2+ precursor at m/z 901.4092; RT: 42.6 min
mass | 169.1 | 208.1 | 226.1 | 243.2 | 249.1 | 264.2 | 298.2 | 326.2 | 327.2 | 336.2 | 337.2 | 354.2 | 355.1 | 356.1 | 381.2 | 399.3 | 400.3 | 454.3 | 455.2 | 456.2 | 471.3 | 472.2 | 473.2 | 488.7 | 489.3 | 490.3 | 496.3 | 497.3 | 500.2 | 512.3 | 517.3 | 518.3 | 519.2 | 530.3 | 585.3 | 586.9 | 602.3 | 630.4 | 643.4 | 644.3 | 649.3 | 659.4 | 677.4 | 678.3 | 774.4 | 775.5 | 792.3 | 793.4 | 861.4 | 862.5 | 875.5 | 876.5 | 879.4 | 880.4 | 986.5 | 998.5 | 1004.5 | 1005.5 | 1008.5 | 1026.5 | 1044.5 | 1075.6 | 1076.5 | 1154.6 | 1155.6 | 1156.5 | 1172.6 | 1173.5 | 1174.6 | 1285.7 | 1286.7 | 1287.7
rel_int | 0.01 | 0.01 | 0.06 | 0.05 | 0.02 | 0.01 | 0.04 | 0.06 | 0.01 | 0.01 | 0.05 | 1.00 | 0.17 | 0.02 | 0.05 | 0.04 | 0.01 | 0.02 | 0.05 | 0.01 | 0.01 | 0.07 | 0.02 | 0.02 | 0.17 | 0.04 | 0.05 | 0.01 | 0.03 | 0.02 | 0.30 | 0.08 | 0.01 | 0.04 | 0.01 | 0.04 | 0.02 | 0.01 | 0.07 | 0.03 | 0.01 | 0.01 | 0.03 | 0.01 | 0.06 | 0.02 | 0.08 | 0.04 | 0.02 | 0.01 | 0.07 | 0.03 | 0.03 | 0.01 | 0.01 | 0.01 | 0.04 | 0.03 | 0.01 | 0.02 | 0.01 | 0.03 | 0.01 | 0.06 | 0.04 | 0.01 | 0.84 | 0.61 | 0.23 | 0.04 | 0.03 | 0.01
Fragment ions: {"381.2": "y3 +SFK", "496.3": "y4 +D", "643.4": "y5 +F", "774.4": "y6 +M", "875.5": "y7 +T", "1004.5": "y8 +E", "1075.6": "y9 +A", "1172.6": "y10 +P", "586.9": "y10^2", "1285.7": "y11 +I", "226.1": "b2 +(pyro)-QN", "354.2": "b3 +Q", "517.3": "b4 +Y", "1154.6": "y10-H2O", "337.2": "b3-NH3", "500.2": "b4-NH3", "326.2": "a3", "489.3": "a4", "355.1": "b3 13C", "497.3": "y4 13C", "518.3": "b4 13C", "644.3": "y5 13C", "775.5": "y6 13C", "876.5": "y7 13C", "1005.5": "y8 13C", "1076.5": "y9 13C", "1173.5": "y10 13C", "1286.7": "y11 13C"}
Peptide call: (pyro)-QNQYIPAETMFDSFK, probability 99%
Chemical formula: C82H116N18O26S
Theoretical neutral mass: 1800.8029 Da
Error: +0.5 ppm
Intensity explained: 77%
Backbone bonds with an ion: 11 of 14
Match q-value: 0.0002
Precursor neutral mass: 1800.804 Da
Order not fixed by the main ion series: Q1-N2, S13-K15

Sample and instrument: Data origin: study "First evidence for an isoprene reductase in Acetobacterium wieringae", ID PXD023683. The protease here was trypsin. For these measurements the instrument was Orbitrap Fusion Lumos and fragmentation was done by HCD. Fragment tolerance: 0.5 m/z.